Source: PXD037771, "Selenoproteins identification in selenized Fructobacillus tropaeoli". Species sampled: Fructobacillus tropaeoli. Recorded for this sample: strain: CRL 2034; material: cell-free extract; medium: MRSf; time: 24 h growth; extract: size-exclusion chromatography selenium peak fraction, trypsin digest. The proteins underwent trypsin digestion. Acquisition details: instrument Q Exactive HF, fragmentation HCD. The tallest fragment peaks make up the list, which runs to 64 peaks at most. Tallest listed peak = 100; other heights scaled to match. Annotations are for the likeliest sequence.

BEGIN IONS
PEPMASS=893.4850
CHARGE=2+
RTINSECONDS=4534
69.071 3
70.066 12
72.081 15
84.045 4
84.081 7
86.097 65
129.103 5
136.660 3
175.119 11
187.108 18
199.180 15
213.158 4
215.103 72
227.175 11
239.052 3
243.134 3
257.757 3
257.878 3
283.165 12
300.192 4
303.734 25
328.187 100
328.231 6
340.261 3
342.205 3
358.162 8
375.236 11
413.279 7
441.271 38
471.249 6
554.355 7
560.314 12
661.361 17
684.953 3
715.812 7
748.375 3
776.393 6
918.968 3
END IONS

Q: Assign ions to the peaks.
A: 72.081 immonium V; 84.045 immonium E-H2O; 86.097 immonium L/I; 175.119 y1; 187.108 a2; 199.180 int(LI-CO); 213.158 int(VL); 215.103 b2; 227.175 int(LI); 243.134 int(LE); 300.192 a3; 328.187 b3; 340.261 int(LIL); 358.162 int(LED); 375.236 y3; 413.279 a4; 441.271 b4; 554.355 b5; 560.314 y5; 661.361 y6; 776.393 y7

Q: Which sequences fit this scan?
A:
- DVLILEDIVDTGQSLR	very high, 99%

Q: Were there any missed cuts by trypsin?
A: Count: 0.

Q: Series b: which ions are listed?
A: b2, b3, b4 and b5.

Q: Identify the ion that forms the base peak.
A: The peak at m/z 328.187 belongs to b3, i.e. the first 3 residues (DVL), charge 1+.